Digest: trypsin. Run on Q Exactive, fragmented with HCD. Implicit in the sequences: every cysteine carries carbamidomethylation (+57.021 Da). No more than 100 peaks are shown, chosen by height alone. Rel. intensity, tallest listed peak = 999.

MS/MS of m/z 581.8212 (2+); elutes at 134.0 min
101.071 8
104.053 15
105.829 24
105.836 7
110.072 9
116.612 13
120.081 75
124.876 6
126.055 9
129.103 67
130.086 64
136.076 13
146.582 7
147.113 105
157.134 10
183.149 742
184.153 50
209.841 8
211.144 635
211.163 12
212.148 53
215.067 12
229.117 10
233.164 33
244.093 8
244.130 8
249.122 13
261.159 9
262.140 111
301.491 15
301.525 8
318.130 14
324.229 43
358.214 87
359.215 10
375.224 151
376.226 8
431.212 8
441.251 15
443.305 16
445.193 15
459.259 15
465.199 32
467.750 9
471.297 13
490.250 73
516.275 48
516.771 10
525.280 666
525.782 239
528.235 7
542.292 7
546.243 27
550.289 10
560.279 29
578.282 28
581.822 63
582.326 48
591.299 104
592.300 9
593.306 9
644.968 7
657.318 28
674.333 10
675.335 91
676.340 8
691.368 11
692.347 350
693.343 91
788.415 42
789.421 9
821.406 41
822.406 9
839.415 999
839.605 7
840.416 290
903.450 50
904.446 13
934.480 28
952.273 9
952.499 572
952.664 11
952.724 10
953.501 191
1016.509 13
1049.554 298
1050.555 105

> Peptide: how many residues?
10 amino acid residues.

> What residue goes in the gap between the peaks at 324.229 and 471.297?
Gap 147.068: phenylalanine (F), residue mass 147.068.

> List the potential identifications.
  IPLFTTDLDK - 99%

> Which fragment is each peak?
mz,ion
120.081,imm(F)
129.103,y1-H2O
130.086,y1-NH3
147.113,y1
183.149,a2
184.153,a2 iso1
211.144,b2
212.148,b2 iso1
229.117,internal-DL
233.164,internal-LF-CO
244.130,y2-H2O
249.122,internal-FT
261.159,internal-LF
262.140,y2
318.130,internal-TTD
324.229,b3
358.214,internal-PLF
359.215,internal-PLF iso1
375.224,y3
376.226,y3 iso1
431.212,internal-TTDL
443.305,a4
445.193,internal-TDLD
459.259,internal-PLFT
465.199,internal-FTTD
467.750,y8-H2O++
471.297,b4
490.250,y4
516.275,y9-H2O++
525.280,y9++
525.782,y9++ iso1
581.822,precursor++
582.326,precursor++ iso1
591.299,y5
592.300,y5 iso1
674.333,y6-H2O
675.335,internal-PLFTTD
676.340,internal-PLFTTD iso1
692.347,y6
788.415,b7
789.421,b7 iso1
821.406,y7-H2O
822.406,y7-H2O iso1
839.415,y7
840.416,y7 iso1
952.499,y8
953.501,y8 iso1
1049.554,y9
1050.555,y9 iso1

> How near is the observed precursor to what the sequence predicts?
Using the theoretical m/z of 581.8213, one obtains an error of -0.3 ppm.

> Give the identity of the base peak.
m/z 839.415 = y7; the last 7 residues (FTTDLDK), charge 1+.